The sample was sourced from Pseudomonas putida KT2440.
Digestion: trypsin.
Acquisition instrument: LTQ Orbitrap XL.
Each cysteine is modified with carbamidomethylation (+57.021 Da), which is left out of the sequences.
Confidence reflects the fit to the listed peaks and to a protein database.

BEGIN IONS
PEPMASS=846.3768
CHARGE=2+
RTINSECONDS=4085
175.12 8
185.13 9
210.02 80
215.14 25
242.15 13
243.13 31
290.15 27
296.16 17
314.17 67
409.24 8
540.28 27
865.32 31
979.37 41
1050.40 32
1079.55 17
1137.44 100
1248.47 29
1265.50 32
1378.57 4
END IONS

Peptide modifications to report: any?
No, nothing to report.

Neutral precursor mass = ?
Take the m/z, subtract 1.00728, multiply what remains by 2, and you get 1690.739 Da.

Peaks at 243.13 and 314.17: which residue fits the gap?
The distance between the peaks is 71.04, which fits the residue mass of alanine (A), 71.04.

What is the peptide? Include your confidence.
ELALQSANGSNSDDDR 0.99

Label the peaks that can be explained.
175.12 [y1], 290.15 [y2], 865.32 [y8], 979.37 [y9], 1050.40 [y10], 1137.44 [y11], 1265.50 [y12], 1378.57 [y13], 243.13 [b2], 314.17 [b3], 1248.47 [y12-NH3], 296.16 [b3-H2O], 409.24 [b4-H2O], 215.14 [a2], 185.13 [internal LA], 242.15 [internal LQ]

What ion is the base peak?
Assignment for m/z 1137.44: y11, i.e. the last 11 residues (SANGSNSDDDR), charge 1+.

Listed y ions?
y1, y2, y8, y9, y10, y11, y12 and y13.

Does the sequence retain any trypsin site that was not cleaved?
Zero.